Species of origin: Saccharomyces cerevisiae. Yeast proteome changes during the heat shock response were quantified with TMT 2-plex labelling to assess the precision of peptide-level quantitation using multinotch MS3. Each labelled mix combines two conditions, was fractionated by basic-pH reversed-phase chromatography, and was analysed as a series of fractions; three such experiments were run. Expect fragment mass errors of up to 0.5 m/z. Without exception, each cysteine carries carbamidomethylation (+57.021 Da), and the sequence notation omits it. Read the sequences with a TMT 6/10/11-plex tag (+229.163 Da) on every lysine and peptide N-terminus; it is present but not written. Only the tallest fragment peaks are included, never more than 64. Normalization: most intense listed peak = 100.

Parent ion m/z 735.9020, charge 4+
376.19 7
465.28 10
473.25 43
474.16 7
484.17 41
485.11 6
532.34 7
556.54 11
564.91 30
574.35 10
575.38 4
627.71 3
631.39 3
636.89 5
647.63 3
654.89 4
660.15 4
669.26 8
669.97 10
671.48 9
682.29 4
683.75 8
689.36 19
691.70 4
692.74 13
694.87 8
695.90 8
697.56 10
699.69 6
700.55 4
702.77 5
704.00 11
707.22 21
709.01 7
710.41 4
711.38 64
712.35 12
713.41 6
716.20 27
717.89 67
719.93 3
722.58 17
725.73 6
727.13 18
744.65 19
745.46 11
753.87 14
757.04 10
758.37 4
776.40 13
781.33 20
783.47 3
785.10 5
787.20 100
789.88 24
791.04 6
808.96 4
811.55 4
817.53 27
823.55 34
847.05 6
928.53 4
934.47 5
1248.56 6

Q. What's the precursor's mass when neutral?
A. 2939.579 Da, which is the difference m/z − 1.00728 multiplied by 4.

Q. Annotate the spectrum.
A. y1 376.19, y2 473.25, y3 574.35, y4 689.36, y5 776.40, y7 934.47, y11 1248.56, y12(2+) 682.29, y17(3+) 787.20, b9(2+) 847.05, b13(3+) 669.97, b15(3+) 722.58, b18(3+) 823.55, y4-18 671.48, y5-18 758.37, b3-98 484.17, b17(3+) or b8(2+) 789.88, p-98(4+) 711.38, y2 13C 474.16, b3-98 13C 485.11, y3 13C 575.38

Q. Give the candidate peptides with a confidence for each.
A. ANS[Phospho]PKKPSDGTGVSASDTPK
Chance of being right: 90%